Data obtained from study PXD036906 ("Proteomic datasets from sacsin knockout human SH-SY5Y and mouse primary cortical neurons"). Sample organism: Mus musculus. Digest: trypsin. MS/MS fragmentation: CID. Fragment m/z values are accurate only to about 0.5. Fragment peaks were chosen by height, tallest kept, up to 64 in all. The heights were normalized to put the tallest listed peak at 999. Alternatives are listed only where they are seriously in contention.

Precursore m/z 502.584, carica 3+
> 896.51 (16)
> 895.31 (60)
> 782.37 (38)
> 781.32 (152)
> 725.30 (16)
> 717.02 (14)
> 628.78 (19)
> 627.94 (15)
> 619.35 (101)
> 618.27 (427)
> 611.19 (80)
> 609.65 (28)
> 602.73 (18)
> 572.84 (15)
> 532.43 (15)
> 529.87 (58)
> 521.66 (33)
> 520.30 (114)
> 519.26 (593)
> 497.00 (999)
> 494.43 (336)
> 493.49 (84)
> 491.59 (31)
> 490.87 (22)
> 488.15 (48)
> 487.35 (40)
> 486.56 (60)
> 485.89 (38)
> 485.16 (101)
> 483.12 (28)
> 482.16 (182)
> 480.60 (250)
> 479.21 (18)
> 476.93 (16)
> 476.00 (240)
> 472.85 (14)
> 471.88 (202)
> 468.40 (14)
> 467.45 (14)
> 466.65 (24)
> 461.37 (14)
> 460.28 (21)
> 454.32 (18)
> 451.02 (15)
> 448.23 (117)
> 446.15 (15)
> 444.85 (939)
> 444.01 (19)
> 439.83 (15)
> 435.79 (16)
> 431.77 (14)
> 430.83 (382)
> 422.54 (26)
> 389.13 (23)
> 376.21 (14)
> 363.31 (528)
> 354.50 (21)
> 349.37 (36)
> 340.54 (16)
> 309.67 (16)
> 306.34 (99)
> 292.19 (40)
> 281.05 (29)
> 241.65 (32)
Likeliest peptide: (+229.16)-DHENYVAC(+57.02)LR
Estimated confidence: 99%
Modifications: a TMT 6/10/11-plex tag on the N-terminus and carbamidomethylation on C8; Theoretical neutral mass: 1504.7296 Da; Share of listed intensity explained: 57%; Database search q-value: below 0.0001; Organism: Mus musculus; Order not fixed by the main ion series: D1-H2, L9-R10
Explained peaks: [(519.26, "y4"), (618.27, "y5"), (781.32, "y6"), (895.31, "y7"), (482.16, "b2"), (241.65, "b2++"), (611.19, "b3"), (306.34, "b3++"), (363.31, "b4++"), (444.85, "b5++"), (494.43, "b6++"), (529.87, "b7++"), (609.65, "b8++"), (485.16, "b6-H2O++"), (448.23, "y3 or y7++"), (483.12, "b2 isotope"), (520.30, "y4 isotope"), (619.35, "y5 isotope"), (782.37, "y6 isotope")]